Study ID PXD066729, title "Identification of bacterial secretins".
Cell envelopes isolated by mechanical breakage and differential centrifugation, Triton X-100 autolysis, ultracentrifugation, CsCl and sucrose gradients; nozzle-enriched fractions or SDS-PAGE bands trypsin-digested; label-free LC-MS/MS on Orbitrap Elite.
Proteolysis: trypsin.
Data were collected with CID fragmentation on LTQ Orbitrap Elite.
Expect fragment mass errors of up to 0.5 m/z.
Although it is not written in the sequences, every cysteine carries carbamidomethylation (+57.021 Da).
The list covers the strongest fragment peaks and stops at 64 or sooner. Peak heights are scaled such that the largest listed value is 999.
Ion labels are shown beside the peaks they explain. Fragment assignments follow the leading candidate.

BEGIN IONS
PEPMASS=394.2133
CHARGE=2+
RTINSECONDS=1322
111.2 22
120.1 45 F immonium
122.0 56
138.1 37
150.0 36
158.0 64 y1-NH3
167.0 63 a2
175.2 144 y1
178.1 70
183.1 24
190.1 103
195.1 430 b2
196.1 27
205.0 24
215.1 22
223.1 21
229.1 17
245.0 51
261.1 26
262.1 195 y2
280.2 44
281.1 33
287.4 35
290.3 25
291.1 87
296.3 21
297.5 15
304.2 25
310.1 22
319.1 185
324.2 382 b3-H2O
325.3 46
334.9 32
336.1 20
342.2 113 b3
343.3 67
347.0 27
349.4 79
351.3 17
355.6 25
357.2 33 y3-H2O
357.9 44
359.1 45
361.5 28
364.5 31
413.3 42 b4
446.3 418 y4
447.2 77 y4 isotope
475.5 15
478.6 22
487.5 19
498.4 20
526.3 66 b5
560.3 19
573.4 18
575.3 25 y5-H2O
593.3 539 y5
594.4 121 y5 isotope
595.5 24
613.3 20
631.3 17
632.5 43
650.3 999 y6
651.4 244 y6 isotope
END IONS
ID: HGFAISR [0.99]
Molecular formula: C35H54N12O9
Theoretical neutral mass: 786.4137 Da
Error: -2.1 ppm
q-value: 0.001
Protein: Lipoprotein (MXAN_2183, Q1DAB7)
Protein positions: 364-370